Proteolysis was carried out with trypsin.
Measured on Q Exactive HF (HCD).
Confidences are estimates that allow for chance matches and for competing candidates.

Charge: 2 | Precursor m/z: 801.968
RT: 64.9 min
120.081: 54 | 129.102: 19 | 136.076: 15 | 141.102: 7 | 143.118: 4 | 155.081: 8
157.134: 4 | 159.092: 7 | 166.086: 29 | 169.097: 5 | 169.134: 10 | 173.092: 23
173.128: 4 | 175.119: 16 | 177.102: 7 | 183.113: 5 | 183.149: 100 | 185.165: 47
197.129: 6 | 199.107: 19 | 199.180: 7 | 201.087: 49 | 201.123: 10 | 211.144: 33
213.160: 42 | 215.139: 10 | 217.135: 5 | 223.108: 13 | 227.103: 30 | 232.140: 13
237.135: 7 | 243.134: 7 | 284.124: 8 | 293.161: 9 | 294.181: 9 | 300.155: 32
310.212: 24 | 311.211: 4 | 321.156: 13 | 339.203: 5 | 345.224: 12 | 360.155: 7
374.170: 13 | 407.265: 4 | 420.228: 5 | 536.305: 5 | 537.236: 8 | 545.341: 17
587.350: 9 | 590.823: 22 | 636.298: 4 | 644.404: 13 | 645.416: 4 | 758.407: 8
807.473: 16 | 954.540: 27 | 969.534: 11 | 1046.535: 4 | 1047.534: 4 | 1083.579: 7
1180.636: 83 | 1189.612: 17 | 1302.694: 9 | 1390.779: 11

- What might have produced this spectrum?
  {"VLPIPEFYVGSILR": "99%"}

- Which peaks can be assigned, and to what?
  m/z 175.119: y(1)
m/z 545.341: y(5)
m/z 644.404: y(6)
m/z 807.473: y(7)
m/z 954.540: y(8)
m/z 1083.579: y(9)
m/z 1180.636: y(10)
m/z 590.823: y(10)^2
m/z 1390.779: y(12)
m/z 213.160: b(2)
m/z 310.212: b(3)
m/z 185.165: a(2)
m/z 374.170: PEF internal
m/z 537.236: PEFY internal
m/z 636.298: PEFYV internal
m/z 120.081: Imm-F
m/z 136.076: Imm-Y

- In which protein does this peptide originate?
  Large ribosomal subunit protein bL19m (Mrpl19, Q9D338), residues 105 to 118.